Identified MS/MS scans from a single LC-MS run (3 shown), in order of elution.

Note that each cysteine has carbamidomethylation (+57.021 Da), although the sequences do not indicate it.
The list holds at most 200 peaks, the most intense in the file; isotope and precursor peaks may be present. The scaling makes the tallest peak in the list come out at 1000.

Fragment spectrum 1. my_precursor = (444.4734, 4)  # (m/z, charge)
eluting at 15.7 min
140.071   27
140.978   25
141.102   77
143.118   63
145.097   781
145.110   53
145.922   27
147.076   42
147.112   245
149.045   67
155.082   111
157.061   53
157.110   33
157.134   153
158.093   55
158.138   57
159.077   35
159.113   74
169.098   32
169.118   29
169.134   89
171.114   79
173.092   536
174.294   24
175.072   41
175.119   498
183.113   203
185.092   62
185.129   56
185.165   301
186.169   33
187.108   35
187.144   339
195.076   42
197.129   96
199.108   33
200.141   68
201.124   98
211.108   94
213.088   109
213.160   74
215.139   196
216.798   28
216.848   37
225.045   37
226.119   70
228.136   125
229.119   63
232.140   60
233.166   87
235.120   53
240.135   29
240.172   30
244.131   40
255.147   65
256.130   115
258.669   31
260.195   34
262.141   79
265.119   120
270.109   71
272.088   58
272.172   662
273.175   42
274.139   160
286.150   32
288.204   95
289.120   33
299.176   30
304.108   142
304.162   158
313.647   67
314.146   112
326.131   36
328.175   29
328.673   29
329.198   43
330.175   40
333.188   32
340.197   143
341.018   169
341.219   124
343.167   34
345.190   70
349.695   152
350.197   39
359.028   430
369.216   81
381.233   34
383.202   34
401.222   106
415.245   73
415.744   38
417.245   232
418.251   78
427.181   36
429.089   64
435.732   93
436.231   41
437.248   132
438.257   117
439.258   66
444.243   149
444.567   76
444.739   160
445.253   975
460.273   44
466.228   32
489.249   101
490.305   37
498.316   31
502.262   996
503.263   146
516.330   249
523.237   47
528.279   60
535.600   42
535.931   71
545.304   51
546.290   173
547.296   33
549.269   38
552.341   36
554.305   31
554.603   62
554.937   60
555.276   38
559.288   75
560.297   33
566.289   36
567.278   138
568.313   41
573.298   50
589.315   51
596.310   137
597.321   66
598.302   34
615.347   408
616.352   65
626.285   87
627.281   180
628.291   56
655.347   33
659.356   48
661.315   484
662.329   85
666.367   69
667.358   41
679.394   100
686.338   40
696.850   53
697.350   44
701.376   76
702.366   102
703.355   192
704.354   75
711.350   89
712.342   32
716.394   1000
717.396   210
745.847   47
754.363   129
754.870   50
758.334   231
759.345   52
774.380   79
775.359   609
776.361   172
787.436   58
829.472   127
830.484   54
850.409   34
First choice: IGPDNSGKRPADTGFDK
P(correct): 90%
Peaks accounted for: y1 at 147.112, y5 at 567.278, y11^2 at 596.310, y14^2 at 754.363, b2 at 171.114, y2 at 262.141, y10-NH3^2 at 559.288, y15^3 M+1 at 535.931, a2 at 143.118, y16^3 at 554.603, y16^3 M+1 at 554.937, y13^2 at 696.850, y14^2 M+1 at 754.870, y14-NH3^2 at 745.847, y13^2 M+1 at 697.350, y15^3 at 535.600, y2-H2O at 244.131, y16^3 M+2 at 555.276, y5-H2O at 549.269, y8 at 850.409, y4 at 466.228, a3 at 240.172

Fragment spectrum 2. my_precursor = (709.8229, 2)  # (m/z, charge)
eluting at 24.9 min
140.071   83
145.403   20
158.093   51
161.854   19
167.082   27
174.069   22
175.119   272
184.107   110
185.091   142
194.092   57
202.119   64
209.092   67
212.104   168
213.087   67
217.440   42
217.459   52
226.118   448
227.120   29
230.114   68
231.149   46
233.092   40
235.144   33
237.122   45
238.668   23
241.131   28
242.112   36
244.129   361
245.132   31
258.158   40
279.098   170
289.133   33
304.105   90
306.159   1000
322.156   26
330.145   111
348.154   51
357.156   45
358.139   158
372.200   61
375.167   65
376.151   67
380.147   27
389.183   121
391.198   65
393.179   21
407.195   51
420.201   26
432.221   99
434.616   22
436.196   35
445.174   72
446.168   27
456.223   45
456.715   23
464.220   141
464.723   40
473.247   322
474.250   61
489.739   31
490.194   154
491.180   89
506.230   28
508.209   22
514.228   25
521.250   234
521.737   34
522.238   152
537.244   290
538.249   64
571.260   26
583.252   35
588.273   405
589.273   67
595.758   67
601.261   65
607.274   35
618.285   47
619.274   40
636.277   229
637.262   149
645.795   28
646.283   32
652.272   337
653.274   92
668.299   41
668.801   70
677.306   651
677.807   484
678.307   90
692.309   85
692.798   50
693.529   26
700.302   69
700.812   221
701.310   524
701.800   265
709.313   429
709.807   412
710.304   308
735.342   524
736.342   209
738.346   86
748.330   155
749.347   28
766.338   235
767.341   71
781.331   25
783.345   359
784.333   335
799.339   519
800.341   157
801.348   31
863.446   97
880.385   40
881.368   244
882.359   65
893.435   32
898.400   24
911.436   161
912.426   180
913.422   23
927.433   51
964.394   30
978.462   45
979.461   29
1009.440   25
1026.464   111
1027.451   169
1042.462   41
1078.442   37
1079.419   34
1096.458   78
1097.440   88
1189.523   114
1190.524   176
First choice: QTYDKFDTNMR
P(correct): 99%
Peaks accounted for: y2 at 306.159, precursor-NH3^2 at 701.310, y6 at 783.345, y1 at 175.119, b7-NH3 at 881.368, b6-NH3 at 766.338, y4 at 521.250, y5 at 636.277, precursor-H2O^2 at 700.812, b2-H2O at 212.104, y7 at 911.436, b4-H2O at 490.194, y9 at 1189.523, y8 at 1026.464, b4-NH3 at 491.180, b9-NH3 at 1096.458, b6-NH3 M+1 at 767.341, b2 at 230.114, b2-NH3 at 213.087, b3-NH3 at 376.151, b3-H2O at 375.167, DKF internal at 391.198, a2 at 202.119, y1-NH3 at 158.093, YDK internal at 407.195, b5-H2O at 618.285, y7^2 at 456.223, b5-NH3 at 619.274, b7-H2O at 880.385, y2-NH3 at 289.133, y7-H2O at 893.435, y10^2 at 645.795, TYD internal at 380.147, y3 at 420.201, y8-NH3 at 1009.440, b7 at 898.400, b4 at 508.209, b3 at 393.179

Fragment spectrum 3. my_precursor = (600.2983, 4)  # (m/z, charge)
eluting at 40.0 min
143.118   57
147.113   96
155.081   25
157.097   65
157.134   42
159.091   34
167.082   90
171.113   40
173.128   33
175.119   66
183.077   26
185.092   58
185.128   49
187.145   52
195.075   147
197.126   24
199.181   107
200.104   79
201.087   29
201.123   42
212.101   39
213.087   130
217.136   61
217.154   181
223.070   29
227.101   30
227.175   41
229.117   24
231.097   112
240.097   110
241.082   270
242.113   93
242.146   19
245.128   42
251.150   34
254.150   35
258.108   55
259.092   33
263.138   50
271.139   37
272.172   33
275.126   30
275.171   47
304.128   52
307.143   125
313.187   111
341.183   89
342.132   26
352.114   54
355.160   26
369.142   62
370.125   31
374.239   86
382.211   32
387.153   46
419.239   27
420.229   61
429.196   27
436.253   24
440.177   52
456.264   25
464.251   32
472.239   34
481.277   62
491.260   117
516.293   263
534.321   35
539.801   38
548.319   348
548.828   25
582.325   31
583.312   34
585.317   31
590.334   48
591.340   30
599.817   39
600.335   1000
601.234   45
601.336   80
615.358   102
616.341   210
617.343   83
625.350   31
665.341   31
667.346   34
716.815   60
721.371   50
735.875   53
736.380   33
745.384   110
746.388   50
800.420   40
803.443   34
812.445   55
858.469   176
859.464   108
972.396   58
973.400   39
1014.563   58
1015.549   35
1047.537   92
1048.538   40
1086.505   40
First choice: EEEQEAVLHGTKPTQMVALCK
P(correct): 99%
Peaks accounted for: b2-H2O at 241.082, y2 at 307.143, y4 at 491.260, a2 at 231.097, y1 at 147.113, y9 at 1047.537, y3 at 420.229, y13^2 at 735.875, y6 at 721.371, y5 at 590.334, y9 M+1 at 1048.538, y12^2 at 667.346, y13^2 M+1 at 736.380, b2 at 259.092, y16^3 at 585.317, b3-H2O at 370.125, y5 M+1 at 591.340
Looks chimeric with: SPGVLEPLGSSR, 2+, precursor 599.82. Ions: y1 at 175.119, b2 at 185.092, b3 at 242.113, b4 at 341.183, y6 at 616.341, y7 at 745.384, y8 at 858.469

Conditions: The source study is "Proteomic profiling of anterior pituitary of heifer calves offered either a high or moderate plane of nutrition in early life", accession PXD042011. Species: Bos taurus. Proteolytic enzyme: trypsin. Instrument = Q Exactive HF; fragmentation = HCD.